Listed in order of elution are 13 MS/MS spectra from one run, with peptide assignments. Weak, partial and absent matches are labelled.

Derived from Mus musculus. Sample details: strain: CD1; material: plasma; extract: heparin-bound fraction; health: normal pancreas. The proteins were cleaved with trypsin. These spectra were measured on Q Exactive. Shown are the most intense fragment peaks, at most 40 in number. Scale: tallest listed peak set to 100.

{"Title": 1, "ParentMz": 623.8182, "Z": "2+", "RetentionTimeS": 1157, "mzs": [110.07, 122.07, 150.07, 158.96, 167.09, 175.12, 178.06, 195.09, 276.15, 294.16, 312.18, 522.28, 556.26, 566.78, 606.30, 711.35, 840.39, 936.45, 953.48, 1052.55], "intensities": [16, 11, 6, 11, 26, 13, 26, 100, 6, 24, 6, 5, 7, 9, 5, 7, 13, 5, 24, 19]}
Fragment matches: y1 +R at 175.12; y5 at 711.35; y6 +E at 840.39; y7 +L at 953.48; y8 +V at 1052.55; b2 +GH at 195.09; b3 +V at 294.16; y7-NH3 at 936.45; b3-H2O at 276.15; a2 at 167.09; imm(H) at 110.07
Best hit: GHVLENH(cam)VER (55%); alternatively GHVLENHVE(cam)R (15%)

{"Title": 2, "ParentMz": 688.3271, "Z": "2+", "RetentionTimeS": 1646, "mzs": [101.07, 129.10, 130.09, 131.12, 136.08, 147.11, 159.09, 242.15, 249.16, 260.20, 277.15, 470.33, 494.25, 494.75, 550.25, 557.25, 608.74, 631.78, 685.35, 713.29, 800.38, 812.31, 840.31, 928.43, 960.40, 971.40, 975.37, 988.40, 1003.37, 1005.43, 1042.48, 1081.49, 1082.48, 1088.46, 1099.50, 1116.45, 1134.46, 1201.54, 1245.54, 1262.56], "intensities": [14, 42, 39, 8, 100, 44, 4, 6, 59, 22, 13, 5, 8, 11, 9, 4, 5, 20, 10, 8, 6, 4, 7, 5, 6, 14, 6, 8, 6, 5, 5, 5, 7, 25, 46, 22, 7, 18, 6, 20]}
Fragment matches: y1 +K at 147.11; y2 +L at 260.20; y7 at 800.38; y8 +Q at 928.43; y9 +N at 1042.48; y10 +G at 1099.50; y10 2+ at 550.25; y11 +Y at 1262.56; y11 2+ at 631.78; b2 +IY at 277.15; b6 at 713.29; b9 +TSS at 988.40; b10 +Q at 1116.45; y1-H2O at 129.10; y1-NH3 at 130.09; y10-H2O at 1081.49; y10-NH3 at 1082.48; y11-NH3 at 1245.54; a2 at 249.16; a9 at 960.40; a10 at 1088.46; internal-QL at 242.15; imm(Q) at 101.07; imm(Y) at 136.08
Best hit: IYGNQDTSSQLK and a sodium ion in place of a proton (+21.982 Da), position not fixed by the fragments (90%)

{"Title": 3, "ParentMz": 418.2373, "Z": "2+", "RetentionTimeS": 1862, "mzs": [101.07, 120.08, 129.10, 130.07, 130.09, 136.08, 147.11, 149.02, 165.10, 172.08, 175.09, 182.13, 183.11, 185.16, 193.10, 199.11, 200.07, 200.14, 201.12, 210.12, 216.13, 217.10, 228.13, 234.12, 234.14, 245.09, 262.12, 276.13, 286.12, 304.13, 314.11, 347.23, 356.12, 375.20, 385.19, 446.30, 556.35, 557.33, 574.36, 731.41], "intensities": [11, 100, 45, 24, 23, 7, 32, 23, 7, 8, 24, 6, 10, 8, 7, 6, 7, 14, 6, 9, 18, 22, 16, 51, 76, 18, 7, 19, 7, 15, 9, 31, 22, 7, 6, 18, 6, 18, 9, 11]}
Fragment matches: y1 +K at 147.11; y2 +S at 234.14; y3 +I at 347.23; y4 +V at 446.30; y5 +Q at 574.36; b2 +NF at 262.12; y1-H2O at 129.10; y1-NH3 at 130.09; y2-H2O at 216.13; y5-H2O at 556.35; y5-NH3 at 557.33; b2-NH3 at 245.09; a2 at 234.12; internal-IS-H2O at 183.11; internal-QV-CO at 200.14; internal-IS at 201.12; internal-QV at 228.13; internal-FQ at 276.13; internal-FQV at 375.20; imm(Q) at 101.07; imm(F) at 120.08
Best hit: NFQVISK (99%)
Precursor error: +0.1 ppm; Cleavages seen: 5 of 6; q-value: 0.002; Termini: one end was not made by the enzyme

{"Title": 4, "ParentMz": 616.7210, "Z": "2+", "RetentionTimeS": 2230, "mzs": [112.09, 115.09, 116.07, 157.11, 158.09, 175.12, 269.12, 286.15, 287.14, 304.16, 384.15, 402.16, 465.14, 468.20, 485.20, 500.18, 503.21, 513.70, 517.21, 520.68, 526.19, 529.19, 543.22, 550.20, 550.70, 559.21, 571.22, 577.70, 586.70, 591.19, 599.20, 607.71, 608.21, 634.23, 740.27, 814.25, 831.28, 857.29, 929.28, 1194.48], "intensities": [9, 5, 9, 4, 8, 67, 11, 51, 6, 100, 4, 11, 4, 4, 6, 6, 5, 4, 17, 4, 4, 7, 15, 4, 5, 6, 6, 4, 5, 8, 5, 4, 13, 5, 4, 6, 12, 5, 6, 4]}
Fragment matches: no ion series assigned
Best hit: unassigned

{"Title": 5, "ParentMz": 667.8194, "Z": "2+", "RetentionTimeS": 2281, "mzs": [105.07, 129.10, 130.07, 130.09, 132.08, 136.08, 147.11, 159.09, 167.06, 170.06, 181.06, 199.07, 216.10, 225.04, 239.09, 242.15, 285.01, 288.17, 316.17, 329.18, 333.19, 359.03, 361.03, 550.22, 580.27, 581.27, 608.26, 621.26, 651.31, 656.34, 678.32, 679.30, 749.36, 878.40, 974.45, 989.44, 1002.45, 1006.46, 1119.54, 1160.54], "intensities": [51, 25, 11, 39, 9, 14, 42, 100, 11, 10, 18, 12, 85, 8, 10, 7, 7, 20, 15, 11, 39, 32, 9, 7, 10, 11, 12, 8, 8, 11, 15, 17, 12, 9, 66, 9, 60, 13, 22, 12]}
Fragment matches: y1 +K at 147.11; y2 +W at 333.19; y5 +PPE at 656.34; y7 +E(na)A at 878.40; y8 +Q at 1006.46; y9 +L at 1119.54; b2 +SQ at 216.10; b3 +L at 329.18; b5 +QE(na) at 608.26; b6 +A at 679.30; b9 +PPE at 1002.45; y1-H2O at 129.10; y1-NH3 at 130.09; y2-NH3 at 316.17; y8-NH3 at 989.44; b2-NH3 at 199.07; a5 at 580.27; a6 at 651.31; a9 at 974.45; internal-QL at 242.15; imm(W) at 159.09
Best hit: SQLQEAPPEWK with a sodium ion in place of a proton (+21.982 Da) (unlocalised) (90%)

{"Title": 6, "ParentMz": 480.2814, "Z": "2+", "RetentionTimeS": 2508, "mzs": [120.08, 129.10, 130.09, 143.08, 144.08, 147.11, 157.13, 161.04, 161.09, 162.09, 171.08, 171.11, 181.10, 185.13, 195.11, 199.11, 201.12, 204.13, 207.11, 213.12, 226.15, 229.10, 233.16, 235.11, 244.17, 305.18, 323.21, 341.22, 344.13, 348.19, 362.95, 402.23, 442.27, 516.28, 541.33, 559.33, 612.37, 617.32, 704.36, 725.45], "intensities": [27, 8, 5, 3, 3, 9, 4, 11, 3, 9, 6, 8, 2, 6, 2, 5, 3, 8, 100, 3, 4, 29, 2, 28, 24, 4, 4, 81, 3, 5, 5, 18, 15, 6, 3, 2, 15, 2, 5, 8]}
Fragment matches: y1 +K at 147.11; y2 +P at 244.17; y3 +P at 341.22; y4 +T at 442.27; y5 +V at 541.33; y6 +A at 612.37; y7 +L at 725.45; b2 +SF at 235.11; b3 +L at 348.19; y1-H2O at 129.10; y1-NH3 at 130.09; y2-H2O at 226.15; y3-H2O at 323.21; y4-NH3 2+ at 213.12; a2 at 207.11; internal-LA-CO at 157.13; internal-AV at 171.11; internal-TP-H2O at 181.10; internal-LA at 185.13; internal-PP at 195.11; internal-TP at 199.11; internal-VT at 201.12; imm(F) at 120.08
Best hit: SFLAVTPPK (99%)
Precursor error: -0.5 ppm; Cleavages seen: 7 of 8; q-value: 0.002; Termini: one end was not made by the enzyme

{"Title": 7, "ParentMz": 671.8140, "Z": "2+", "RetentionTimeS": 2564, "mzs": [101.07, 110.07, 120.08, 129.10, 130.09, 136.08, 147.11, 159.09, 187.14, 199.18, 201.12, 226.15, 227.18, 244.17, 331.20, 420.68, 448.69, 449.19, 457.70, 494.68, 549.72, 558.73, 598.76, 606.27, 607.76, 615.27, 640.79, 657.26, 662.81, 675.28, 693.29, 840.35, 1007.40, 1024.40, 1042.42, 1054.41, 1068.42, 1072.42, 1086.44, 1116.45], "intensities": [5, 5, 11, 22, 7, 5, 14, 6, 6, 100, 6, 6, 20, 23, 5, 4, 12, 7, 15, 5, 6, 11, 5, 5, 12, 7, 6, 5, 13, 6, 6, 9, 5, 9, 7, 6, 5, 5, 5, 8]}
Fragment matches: y1 +K at 147.11; y2 +P at 244.17; y3 +S at 331.20; y8 2+ at 457.70; y10 +SD at 1116.45; y10 2+ at 558.73; y11 2+ +I at 615.27; b2 +LI at 227.18; y1-H2O at 129.10; y1-NH3 at 130.09; y2-H2O at 226.15; y8-H2O 2+ at 448.69; y8-NH3 2+ at 449.19; y10-H2O 2+ at 549.72; y11-H2O 2+ at 606.27; a2 at 199.18; p-H2O 2+ at 662.81; internal-IS at 201.12; imm(F) at 120.08
Best hit: LISDFPEATSPK, carrying a calcium ion in place of two protons (+37.947 Da) at an undetermined site (90%)

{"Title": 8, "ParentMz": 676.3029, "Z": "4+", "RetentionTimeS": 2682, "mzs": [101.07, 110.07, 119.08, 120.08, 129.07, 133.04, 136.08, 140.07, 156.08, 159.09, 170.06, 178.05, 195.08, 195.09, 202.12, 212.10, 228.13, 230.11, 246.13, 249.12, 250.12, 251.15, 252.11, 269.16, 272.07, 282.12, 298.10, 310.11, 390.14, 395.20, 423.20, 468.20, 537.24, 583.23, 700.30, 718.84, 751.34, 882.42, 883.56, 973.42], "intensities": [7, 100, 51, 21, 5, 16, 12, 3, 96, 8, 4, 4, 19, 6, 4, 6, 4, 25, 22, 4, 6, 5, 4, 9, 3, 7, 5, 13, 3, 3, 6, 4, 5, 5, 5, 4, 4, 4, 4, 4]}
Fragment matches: y1 +H at 156.08; y2 +I at 269.16; y7 at 882.42; b2 +TQ at 230.11; b3 +C(cam) at 390.14; y2-H2O at 251.15; b2-H2O at 212.10; a2 at 202.12; internal-GH at 195.09; internal-IN at 228.13; internal-TF at 249.12; internal-NH at 252.11; internal-N(deam)GH at 310.11; internal-IN(deam)GH at 423.20; imm(Q) at 101.07; imm(H) at 110.07; imm(F) at 120.08; imm(C(cam)) at 133.04; imm(Y) at 136.08
Best hit: TQC(cam)IN(deam)GHINYPTC(cam)M(ox)LNHNTFIH (45%); alternatively TQC(cam)INGHIN(deam)YPTC(cam)M(ox)LNHNTFIH (10%)

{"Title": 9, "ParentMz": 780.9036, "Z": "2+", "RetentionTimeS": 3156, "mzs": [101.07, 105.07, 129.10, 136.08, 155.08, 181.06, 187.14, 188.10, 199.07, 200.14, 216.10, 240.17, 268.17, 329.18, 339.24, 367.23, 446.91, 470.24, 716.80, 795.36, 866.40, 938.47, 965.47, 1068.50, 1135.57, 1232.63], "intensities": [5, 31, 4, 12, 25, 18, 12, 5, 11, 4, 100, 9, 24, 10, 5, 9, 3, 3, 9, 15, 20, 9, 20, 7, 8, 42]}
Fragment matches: y7 at 795.36; y8 +A at 866.40; y9 +V at 965.47; y11 +GI at 1135.57; y12 +P at 1232.63; b2 +SQ at 216.10; b3 +L at 329.18; b2-NH3 at 199.07; a2 at 188.10; internal-PG at 155.08; internal-LPG at 268.17; internal-PGIV at 367.23; imm(Q) at 101.07; imm(Y) at 136.08
Best hit: SQLPGIVAGGRDDLY (90%)
Precursor error: -1.1 ppm; Cleavages seen: 6 of 14; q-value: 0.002; Termini: one end was not made by the enzyme

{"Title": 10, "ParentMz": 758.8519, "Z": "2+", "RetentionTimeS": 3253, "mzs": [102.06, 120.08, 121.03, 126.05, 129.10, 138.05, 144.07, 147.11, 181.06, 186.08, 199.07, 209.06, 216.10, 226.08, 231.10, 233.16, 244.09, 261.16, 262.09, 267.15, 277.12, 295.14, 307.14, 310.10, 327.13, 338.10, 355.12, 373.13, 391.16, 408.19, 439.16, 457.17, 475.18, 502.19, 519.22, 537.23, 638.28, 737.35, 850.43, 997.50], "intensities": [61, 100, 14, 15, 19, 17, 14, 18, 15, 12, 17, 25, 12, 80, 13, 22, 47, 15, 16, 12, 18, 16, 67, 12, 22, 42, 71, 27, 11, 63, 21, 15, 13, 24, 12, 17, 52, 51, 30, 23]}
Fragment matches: y1 +K at 147.11; y2 +C(cam) at 307.14; y3 +T at 408.19; y4 +Q(deam) at 537.23; y5 +T at 638.28; y6 +V at 737.35; y7 +I at 850.43; y8 +F at 997.50; b2 +EN at 244.09; b3 +E at 373.13; y1-H2O at 129.10; y3-NH3 at 391.16; y4-H2O at 519.22; b2-H2O at 226.08; b3-H2O at 355.12; b4-H2O at 502.19; a1 at 102.06; a2 at 216.10; internal-TQ(deam) at 231.10; internal-FI-CO at 233.16; internal-FI at 261.16; internal-TC(cam) at 262.09; internal-FF-CO at 267.15; internal-EF at 277.12; internal-FF at 295.14; imm(F) at 120.08
Best hit: ENEFFIVTQ(deam)TC(cam)K (99%)
Precursor error: -1.5 ppm; Cleavages seen: 10 of 11; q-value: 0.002

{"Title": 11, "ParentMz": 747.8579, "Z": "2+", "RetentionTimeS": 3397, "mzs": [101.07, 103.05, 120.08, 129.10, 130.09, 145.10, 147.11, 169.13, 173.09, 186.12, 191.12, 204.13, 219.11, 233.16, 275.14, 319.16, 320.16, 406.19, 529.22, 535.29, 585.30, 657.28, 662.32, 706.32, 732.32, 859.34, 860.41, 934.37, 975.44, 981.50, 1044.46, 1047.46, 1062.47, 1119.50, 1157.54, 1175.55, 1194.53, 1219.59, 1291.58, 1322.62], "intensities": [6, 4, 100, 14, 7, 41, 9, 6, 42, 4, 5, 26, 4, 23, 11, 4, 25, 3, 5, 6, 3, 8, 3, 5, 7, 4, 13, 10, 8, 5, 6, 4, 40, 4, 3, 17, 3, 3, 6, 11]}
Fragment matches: no ion series assigned
Best hit: no reliable match

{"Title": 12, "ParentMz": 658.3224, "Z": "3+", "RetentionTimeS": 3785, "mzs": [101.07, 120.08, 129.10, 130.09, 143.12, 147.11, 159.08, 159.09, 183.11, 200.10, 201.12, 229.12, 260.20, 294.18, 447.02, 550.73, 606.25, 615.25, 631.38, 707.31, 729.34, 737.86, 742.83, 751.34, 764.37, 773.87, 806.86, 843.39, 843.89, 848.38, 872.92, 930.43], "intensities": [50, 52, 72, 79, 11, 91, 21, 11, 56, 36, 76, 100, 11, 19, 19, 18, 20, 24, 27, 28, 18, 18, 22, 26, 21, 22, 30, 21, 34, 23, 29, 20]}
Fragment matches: y1 +K at 147.11; y2 +I at 260.20; y6 at 631.38; y13 2+ at 737.86; y16 2+ +AQA at 872.92; y17 2+ +D at 930.43; b2 +LD at 229.12; y1-H2O at 129.10; y1-NH3 at 130.09; y13-NH3 2+ at 729.34; y14-H2O 2+ at 764.37; a2 at 201.12; internal-AS at 159.08; internal-AQ at 200.10; imm(Q) at 101.07; imm(F) at 120.08
Best hit: LDAQASFLSEELAAQTIK and a calcium ion in place of two protons (+37.947 Da), position not fixed by the fragments (40%)

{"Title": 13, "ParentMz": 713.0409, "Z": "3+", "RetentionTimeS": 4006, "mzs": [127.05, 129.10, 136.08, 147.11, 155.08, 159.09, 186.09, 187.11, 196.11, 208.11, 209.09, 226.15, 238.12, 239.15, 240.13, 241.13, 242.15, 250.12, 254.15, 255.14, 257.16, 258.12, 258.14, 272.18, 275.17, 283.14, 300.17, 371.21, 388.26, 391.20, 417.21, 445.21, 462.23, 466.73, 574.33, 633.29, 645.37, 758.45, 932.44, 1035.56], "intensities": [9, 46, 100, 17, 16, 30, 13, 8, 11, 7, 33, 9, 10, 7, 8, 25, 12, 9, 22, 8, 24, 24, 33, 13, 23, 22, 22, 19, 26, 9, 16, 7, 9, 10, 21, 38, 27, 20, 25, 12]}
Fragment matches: y1 +K at 147.11; y2 +Q at 275.17; y3 +I at 388.26; y4 +W at 574.33; y5 +A at 645.37; y6 +L at 758.45; y8 +NY at 1035.56; b2 +(cam)-NK at 300.17; b8 at 932.44; b8 2+ at 466.73; y1-H2O at 129.10; y2-H2O at 257.16; y2-NH3 at 258.14; b2-NH3 at 283.14; a2 at 272.18; internal-PG at 155.08; internal-AN at 186.09; internal-KP at 226.15; internal-IQ at 242.15; internal-PGV at 254.15; internal-AW at 258.12; internal-LAW at 371.21; internal-NYL at 391.20; internal-PGVY at 417.21; internal-ANYL at 462.23; internal-PGVYTD at 633.29; imm(Y) at 136.08; imm(W) at 159.09
Best hit: (cam)-NKPGVYTDVANYLAWIQK (65%); alternatively NK(cam)PGVYTDVANYLAWIQK (10%)